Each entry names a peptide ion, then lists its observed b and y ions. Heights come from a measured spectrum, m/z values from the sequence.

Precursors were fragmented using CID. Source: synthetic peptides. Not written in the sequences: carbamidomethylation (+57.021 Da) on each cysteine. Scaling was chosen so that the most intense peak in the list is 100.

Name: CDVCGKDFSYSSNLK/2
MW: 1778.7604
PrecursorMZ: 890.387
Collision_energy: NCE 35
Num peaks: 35
260.197 2 y2
276.065 6 b2
374.240 6 y3
375.133 19 b3
461.272 9 y4
530.751 3 y9^2
535.164 9 b4
548.304 20 y5
592.185 3 b5
594.798 3 y10^2
616.739 2 b10^2
623.309 6 y11^2
660.255 4 b11^2
703.771 26 b12^2
711.367 17 y6
720.280 9 b6
752.859 100 y13^2
760.793 6 b13^2
798.399 30 y7
810.372 8 y14^2
817.335 20 b14^2
835.307 21 b7
945.468 45 y8
982.376 12 b8
1060.495 67 y9
1069.408 8 b9
1188.589 14 y10
1232.471 14 b10
1245.611 49 y11
1319.503 5 b11
1405.642 26 y12
1406.535 12 b12
1504.710 6 y13
1520.578 6 b13
1633.662 6 b14

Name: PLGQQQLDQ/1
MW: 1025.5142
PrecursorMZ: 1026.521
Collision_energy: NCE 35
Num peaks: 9
396.224 6 b4
503.246 1 y4
524.283 9 b5
631.305 4 y5
652.341 15 b6
765.425 26 b7
816.385 8 y7
880.452 100 b8
929.469 2 y8

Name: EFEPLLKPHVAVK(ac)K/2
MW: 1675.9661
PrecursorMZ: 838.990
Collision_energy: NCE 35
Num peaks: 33
317.218 16 y2
406.161 2 b3
416.287 6 y3
474.803 2 y8^2
487.324 10 y4
503.214 1 b4
531.345 4 y9^2
546.298 1 b9^2
586.392 5 y5
587.887 2 y10^2
595.832 2 b10^2
616.298 6 b5
631.351 5 b11^2
636.414 80 y11^2
680.885 7 b12^2
700.935 17 y12^2
723.451 4 y6
729.382 20 b6
765.938 24 b13^2
774.469 21 y13^2
820.504 100 y7
857.477 2 b7
948.599 35 y8
954.529 1 b8
1061.683 12 y9
1091.588 3 b9
1174.767 4 y10
1190.657 8 b10
1261.694 5 b11
1271.820 16 y11
1360.762 14 b12
1400.862 1 y12
1530.868 4 b13

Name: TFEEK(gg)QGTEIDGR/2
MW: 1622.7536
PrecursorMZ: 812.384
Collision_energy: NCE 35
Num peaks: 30
232.140 11 y2
249.123 3 b2
347.167 32 y3
374.185 1 y7^2
378.166 3 b3
438.215 1 y8^2
460.251 19 y4
507.209 7 b4
518.241 7 b8^2
559.283 7 y9^2
589.294 23 y5
623.805 7 y10^2
639.304 1 b10^2
688.326 32 y11^2
690.342 20 y6
725.328 3 b12^2
747.363 100 y7
749.346 33 b5
761.860 6 y12^2
875.422 45 y8
877.405 38 b6
934.427 7 b7
1035.474 12 b8
1117.560 30 y9
1164.517 15 b9
1246.602 10 y10
1277.601 24 b10
1375.645 8 y11
1392.628 25 b11
1449.649 3 b12